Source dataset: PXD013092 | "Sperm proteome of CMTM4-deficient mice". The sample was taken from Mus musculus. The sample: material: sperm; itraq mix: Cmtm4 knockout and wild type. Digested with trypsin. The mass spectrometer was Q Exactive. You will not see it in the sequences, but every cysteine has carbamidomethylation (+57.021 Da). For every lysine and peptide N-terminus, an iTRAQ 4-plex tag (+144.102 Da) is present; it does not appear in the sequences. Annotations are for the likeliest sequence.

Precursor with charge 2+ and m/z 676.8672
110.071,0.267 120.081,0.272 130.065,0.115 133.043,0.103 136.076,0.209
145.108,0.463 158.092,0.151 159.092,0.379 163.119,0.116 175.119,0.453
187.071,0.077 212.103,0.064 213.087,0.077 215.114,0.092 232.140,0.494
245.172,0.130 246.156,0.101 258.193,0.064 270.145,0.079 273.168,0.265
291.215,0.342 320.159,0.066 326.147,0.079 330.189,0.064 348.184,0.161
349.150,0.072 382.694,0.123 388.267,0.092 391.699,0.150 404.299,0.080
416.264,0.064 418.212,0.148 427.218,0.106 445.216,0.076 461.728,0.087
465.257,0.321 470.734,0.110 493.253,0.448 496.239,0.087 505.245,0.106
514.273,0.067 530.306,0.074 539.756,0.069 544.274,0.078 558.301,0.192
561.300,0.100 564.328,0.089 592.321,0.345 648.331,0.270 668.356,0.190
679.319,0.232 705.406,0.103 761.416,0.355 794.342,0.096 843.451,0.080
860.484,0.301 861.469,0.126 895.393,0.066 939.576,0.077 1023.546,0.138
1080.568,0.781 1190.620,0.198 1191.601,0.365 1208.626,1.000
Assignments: 175.119 [y1 +R]; 232.140 [y2 +G]; 561.300 [y5 +SIE]; 648.331 [y6 +S]; 761.416 [y7 +L]; 860.484 [y8 +V]; 1023.546 [y9 +Y]; 1080.568 [y10 +G]; 273.168 [b1 +Q]; 330.189 [b2 +G]; 493.253 [b3 +Y]; 592.321 [b4 +V]; 705.406 [b5 +L]; 158.092 [y1-NH3]; 215.114 [y2-NH3]; 544.274 [y5-NH3]; 843.451 [y8-NH3]; 245.172 [a1]; 465.257 [a3]; 564.328 [a4]; 668.356 [precursor-NH3^2]; 187.071 [internal-EG]; 320.159 [internal-GYV]; 136.076 [imm Y]; 145.108 [cleaved tag]
Interpretation: QGYVLSSIEGR
Probability correct: 99%
Mods: only the fixed ones
Chemical formula: C56[13C]3H97N16[15N]O19
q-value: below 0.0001
From protein: Mitotic checkpoint protein BUB3 (Bub3, Q9WVA3)
Protein's organism: Mus musculus
Residues the ladder does not order: S7-E9